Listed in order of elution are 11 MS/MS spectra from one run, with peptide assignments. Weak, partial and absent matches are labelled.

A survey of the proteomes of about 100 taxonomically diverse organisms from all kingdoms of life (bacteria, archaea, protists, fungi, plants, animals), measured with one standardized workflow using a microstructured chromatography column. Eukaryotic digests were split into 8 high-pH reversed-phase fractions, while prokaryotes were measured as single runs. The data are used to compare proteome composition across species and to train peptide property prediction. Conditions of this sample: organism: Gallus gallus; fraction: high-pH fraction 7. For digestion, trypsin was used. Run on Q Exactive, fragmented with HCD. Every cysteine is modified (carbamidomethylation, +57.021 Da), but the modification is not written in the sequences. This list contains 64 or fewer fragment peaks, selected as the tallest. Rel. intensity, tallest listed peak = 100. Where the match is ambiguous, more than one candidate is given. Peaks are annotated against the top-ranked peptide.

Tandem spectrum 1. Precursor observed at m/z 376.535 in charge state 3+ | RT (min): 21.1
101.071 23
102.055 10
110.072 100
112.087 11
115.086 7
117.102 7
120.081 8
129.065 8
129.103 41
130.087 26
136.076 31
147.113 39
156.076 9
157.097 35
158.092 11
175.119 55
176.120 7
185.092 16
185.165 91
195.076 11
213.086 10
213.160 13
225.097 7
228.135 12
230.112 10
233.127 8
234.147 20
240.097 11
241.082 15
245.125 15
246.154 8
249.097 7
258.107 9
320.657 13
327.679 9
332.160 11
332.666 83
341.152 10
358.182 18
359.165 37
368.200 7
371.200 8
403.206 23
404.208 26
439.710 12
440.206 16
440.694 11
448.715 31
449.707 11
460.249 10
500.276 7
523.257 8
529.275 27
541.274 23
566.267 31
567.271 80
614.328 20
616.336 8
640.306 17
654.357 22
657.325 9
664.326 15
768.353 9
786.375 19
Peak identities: 147.113 [y1+], 234.147 [y2+], 371.200 [y3+], 529.275 [y5+], 657.325 [y6+], 786.375 [y7+], 213.160 [b2+], 129.103 [y1-H2O+], 130.087 [y1-NH3+], 640.306 [y6-NH3+], 320.657 [y6-NH3++], 768.353 [y7-H2O+], 448.715 [y8-H2O++], 185.165 [a2+], 101.071 [Imm-Q], 102.055 [Imm-E], 110.072 [Imm-H]
Suggested sequence: LVQEQGTHSK isolated at M+1
Assignment confidence: confident

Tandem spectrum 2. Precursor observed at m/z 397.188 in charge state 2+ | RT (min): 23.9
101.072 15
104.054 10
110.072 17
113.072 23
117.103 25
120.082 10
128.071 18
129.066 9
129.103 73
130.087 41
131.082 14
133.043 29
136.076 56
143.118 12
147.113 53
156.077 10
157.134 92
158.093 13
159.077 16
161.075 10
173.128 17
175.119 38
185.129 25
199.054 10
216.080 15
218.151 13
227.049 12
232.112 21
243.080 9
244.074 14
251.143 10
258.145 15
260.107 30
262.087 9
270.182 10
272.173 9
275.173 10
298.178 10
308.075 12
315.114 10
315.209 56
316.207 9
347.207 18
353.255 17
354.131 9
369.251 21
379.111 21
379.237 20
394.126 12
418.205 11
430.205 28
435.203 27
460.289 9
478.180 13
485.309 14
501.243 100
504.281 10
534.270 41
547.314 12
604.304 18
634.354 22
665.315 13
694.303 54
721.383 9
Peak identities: 147.113 [y1+], 218.151 [y2+], 485.309 [y5+], 308.075 [b2+], 379.111 [b3+], 478.180 [b4+], 129.103 [y1-H2O+], 130.087 [y1-NH3+], 298.178 [y3-NH3+], 244.074 [b2-CH4SO+], 315.114 [b3-CH4SO+], 133.043 [a1+], 104.054 [Imm-M]
Suggested sequence: CM[Oxidation]AVPAK isolated at M+1
Assignment confidence: probable

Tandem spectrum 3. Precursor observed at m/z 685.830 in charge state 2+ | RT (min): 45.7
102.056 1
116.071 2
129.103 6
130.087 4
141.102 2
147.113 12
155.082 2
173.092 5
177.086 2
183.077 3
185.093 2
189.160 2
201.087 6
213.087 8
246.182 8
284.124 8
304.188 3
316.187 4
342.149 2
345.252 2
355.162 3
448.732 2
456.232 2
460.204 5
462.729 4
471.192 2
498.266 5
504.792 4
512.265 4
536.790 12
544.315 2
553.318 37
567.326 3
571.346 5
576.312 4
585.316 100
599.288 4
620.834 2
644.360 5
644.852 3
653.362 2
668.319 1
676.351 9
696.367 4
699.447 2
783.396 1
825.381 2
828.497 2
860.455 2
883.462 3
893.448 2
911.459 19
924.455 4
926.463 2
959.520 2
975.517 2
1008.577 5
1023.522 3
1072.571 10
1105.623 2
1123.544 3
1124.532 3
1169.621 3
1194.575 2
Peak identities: 177.086 [y2+], 460.204 [y5+], 567.326 [b5+], 696.367 [b6+], 783.396 [b7+], 911.459 [b8+], 456.232 [b8++], 1123.544 [b10+], 1194.575 [b11+], 893.448 [b8-H2O+], 883.462 [a8+], 102.056 [Imm-E]
Suggested sequence: RPDVVESQPDAAS
Assignment confidence: likely

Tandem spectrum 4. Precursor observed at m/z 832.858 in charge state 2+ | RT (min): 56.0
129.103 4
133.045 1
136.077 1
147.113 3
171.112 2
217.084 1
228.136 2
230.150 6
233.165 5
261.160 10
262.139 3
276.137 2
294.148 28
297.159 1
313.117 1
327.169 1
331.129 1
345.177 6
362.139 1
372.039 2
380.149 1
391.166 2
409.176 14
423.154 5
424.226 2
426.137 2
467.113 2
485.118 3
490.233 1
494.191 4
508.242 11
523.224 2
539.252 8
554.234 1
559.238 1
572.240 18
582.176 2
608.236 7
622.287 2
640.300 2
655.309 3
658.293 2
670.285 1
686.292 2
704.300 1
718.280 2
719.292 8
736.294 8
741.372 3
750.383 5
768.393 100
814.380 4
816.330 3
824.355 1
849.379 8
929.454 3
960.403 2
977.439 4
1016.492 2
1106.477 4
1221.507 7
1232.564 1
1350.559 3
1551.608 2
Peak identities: 147.113 [y1+], 262.139 [y2+], 608.236 [y5+], 736.294 [y6+], 849.379 [y7+], 977.439 [y8+], 1106.477 [y9+], 1221.507 [y10+], 1350.559 [y11+], 719.292 [y12++], 1551.608 [y14+], 171.112 [b2+], 228.136 [b3+], 559.238 [b6+], 816.330 [b8+], 129.103 [y1-H2O+], 718.280 [y6-H2O+], 960.403 [y8-NH3+], 297.159 [b4-H2O+], 824.355 [prec-NH3++], 133.045 [Imm-C(cam)]
Suggested sequence: LGGSEDEQIQN[Deamidated]ACDK
Assignment confidence: unlikely

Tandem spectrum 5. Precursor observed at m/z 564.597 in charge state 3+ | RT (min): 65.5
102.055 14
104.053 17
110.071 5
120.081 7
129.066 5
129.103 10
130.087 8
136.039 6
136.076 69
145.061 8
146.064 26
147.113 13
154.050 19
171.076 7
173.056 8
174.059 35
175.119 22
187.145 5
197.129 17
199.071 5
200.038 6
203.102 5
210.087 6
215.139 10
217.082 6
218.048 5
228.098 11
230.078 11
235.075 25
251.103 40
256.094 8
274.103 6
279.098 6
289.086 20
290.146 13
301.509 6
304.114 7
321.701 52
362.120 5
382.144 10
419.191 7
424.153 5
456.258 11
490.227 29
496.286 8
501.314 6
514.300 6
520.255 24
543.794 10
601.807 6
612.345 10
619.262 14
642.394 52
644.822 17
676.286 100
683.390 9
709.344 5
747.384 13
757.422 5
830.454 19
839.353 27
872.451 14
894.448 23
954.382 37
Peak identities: 147.113 [y1+], 642.394 [y5+], 321.701 [y5++], 757.422 [y6+], 872.451 [y7+], 543.794 [y9++], 644.822 [y11++], 709.344 [y12++], 173.056 [b2+], 274.103 [b3+], 129.103 [y1-H2O+], 130.087 [y1-NH3+], 256.094 [b3-H2O+], 145.061 [a2+], 304.114 [SDT internal], 496.286 [PRLE internal], 102.055 [Imm-E]
Suggested sequence: DGTESDTLDDPRLEK isolated at M+1
Assignment confidence: confident

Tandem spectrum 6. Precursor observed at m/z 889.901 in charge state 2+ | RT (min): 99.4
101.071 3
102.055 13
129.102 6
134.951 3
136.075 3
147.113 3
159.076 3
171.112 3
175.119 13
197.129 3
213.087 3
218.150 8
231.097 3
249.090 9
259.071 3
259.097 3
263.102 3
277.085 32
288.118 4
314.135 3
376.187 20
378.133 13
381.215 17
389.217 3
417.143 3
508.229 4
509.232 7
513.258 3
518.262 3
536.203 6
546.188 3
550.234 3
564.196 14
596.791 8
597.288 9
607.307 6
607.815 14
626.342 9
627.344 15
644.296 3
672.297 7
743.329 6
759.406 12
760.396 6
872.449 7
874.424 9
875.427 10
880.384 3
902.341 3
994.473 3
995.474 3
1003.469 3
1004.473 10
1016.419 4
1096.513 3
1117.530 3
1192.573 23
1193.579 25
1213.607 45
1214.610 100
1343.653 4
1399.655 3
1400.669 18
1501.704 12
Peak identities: 175.119 [y1+], 389.217 [y3+], 518.262 [y4+], 759.406 [y6+], 874.424 [y7+], 1003.469 [y8+], 1213.607 [y10+], 607.307 [y10++], 1399.655 [y12+], 277.085 [b2+], 378.133 [b3+], 564.196 [b5+], 213.087 [b2-CH4SO+], 259.071 [b2-H2O+], 314.135 [b3-CH4SO+], 417.143 [b4-H2O+], 546.188 [b5-H2O+], 249.090 [a2+], 536.203 [a5+], 880.384 [prec-NH3++], 288.118 [ETG internal], 101.071 [Imm-Q], 102.055 [Imm-E], 875.427 [y7+ isotope], 1004.473 [y8+ isotope], 1214.610 [y10+ isotope], 1400.669 [y12+ isotope]
Suggested sequence: M[Oxidation]ETGEPLEDQLEVDR isolated at M+2
Assignment confidence: confident

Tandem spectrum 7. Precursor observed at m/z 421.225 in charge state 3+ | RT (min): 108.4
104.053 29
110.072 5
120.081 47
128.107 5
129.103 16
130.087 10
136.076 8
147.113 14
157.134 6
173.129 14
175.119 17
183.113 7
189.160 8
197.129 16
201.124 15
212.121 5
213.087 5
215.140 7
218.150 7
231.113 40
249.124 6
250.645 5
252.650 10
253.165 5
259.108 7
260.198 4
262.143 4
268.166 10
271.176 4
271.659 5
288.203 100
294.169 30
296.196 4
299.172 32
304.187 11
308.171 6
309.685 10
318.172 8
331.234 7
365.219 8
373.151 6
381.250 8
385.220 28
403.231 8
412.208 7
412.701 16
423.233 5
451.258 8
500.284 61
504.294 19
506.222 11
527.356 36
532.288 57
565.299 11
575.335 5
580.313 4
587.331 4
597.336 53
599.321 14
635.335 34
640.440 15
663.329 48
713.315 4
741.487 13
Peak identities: 175.119 [y1+], 288.203 [y2+], 403.231 [y3+], 500.284 [y4+], 250.645 [y4++], 597.336 [y5+], 299.172 [y5++], 385.220 [b3+], 532.288 [b4+], 663.329 [b5+], 271.176 [y2-NH3+], 580.313 [y5-NH3+], 253.165 [b2-NH3+], 504.294 [a4+], 635.335 [a5+], 213.087 [PD internal], 104.053 [Imm-M], 120.081 [Imm-F]
Suggested sequence: LRDFMPPDLR isolated at M+2
Assignment confidence: confident

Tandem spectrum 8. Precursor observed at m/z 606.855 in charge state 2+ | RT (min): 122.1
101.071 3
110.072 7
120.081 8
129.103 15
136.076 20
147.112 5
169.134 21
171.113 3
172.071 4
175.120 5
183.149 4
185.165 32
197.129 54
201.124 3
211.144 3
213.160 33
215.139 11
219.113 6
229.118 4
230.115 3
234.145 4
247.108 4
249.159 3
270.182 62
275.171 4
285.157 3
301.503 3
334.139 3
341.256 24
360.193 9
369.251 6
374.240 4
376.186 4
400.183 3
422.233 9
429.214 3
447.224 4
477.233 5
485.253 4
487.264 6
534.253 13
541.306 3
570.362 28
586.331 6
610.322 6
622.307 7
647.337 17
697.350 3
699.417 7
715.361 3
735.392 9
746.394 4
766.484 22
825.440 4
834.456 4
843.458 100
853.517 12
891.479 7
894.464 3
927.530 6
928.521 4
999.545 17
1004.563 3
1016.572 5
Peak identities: 147.112 [y1+], 234.145 [y2+], 477.233 [y5+], 534.253 [y6+], 647.337 [y7+], 843.458 [y9+], 422.233 [y9++], 999.545 [y11+], 213.160 [b2+], 270.182 [b3+], 369.251 [b4+], 129.103 [y1-H2O+], 825.440 [y9-H2O+], 185.165 [a2+], 341.256 [a4+], 169.134 [VP-CO internal], 171.113 [LG internal], 172.071 [GGG internal], 197.129 [VP internal], 285.157 [LGGG internal]
Suggested sequence: VLGVPVLGGGESK isolated at M+1
Assignment confidence: confident

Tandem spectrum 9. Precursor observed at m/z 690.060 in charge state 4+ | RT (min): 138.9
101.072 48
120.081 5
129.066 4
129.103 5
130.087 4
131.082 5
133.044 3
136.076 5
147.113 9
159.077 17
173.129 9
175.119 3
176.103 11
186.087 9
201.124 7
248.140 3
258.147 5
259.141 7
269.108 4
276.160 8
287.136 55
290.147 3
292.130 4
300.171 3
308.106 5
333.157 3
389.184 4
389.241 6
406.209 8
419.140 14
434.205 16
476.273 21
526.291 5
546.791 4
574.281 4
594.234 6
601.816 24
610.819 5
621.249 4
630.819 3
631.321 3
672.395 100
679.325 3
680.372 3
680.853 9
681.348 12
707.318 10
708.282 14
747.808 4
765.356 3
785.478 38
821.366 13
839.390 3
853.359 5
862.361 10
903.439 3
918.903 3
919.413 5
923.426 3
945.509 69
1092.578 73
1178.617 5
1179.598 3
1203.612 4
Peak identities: 175.119 [y1+], 290.147 [y2+], 621.249 [y5+], 708.282 [y6+], 821.366 [y7+], 269.108 [b2+], 747.808 [b13++], 862.361 [b15++], 918.903 [b16++], 853.359 [b15-H2O++], 919.413 [prec+++], 101.072 [Imm-Q], 133.044 [Imm-C(cam)]
Suggested sequence: MHCSGMAWHPEVATQLVLSSEDDR isolated at M+1
Assignment confidence: probable

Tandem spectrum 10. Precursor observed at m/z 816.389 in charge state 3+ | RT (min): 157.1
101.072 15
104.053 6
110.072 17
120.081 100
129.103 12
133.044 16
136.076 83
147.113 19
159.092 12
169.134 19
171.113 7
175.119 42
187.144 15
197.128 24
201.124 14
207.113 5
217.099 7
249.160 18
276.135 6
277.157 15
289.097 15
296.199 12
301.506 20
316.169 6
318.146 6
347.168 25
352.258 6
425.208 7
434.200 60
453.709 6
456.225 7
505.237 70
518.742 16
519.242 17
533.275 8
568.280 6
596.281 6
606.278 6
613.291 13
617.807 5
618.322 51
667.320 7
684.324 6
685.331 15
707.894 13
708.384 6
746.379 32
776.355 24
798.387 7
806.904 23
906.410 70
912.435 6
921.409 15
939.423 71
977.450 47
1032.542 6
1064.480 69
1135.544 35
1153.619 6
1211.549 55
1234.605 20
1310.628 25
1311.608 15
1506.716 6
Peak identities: 175.119 [y1+], 347.168 [y3+], 434.200 [y4+], 505.237 [y5+], 618.322 [y6+], 746.379 [y7+], 906.410 [y8+], 453.709 [y8++], 977.450 [y9+], 1064.480 [y10+], 1211.549 [y11+], 606.278 [y11++], 1310.628 [y12+], 277.157 [b2+], 533.275 [b5+], 776.355 [b8+], 939.423 [b9+], 1135.544 [b11+], 1234.605 [b12+], 921.409 [b9-H2O+], 249.160 [a2+], 169.134 [PV-CO internal], 197.128 [PV internal], 289.097 [CQ internal], 296.199 [PVV internal], 101.072 [Imm-Q], 120.081 [Imm-F], 133.044 [Imm-C(cam)], 136.076 [Imm-Y]
Suggested sequence: YLAGQN[Deamidated]GAYPVVFSACQLASGDR isolated at M+2
Assignment confidence: probable

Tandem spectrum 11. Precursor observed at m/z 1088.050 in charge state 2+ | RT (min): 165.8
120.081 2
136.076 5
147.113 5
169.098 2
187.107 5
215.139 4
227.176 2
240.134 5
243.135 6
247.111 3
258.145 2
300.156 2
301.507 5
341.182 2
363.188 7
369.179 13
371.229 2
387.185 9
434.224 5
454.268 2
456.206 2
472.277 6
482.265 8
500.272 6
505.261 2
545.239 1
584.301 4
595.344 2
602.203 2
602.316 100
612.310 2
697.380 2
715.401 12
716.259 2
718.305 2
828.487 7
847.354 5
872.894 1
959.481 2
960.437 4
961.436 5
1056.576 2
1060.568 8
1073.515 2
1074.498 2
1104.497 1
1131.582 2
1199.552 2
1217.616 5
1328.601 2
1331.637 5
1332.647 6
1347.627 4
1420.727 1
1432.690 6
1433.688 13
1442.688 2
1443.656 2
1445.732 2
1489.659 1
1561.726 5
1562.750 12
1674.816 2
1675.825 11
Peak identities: 147.113 [y1+], 363.188 [y3+], 434.224 [y4+], 505.261 [y5+], 602.316 [y6+], 715.401 [y7+], 828.487 [y8+], 1056.576 [y10+], 1331.637 [y12+], 1432.690 [y13+], 1561.726 [y14+], 1674.816 [y15+], 243.135 [b2+], 300.156 [b3+], 387.185 [b4+], 500.272 [b5+], 258.145 [y2-H2O+], 584.301 [y6-H2O+], 697.380 [y7-H2O+], 369.179 [b4-H2O+], 482.265 [b5-H2O+], 595.344 [b6-H2O+], 1328.601 [b12-H2O+], 215.139 [a2+], 472.277 [a5+], 169.098 [PA internal], 227.176 [IL internal], 240.134 [PAA internal], 371.229 [GSIL internal], 456.206 [PAASE internal], 1332.647 [y12+ isotope], 1433.688 [y13+ isotope], 1675.825 [y15+ isotope]
Suggested sequence: LEGSILETDCDILIPAASEK isolated at M+1
Assignment confidence: confident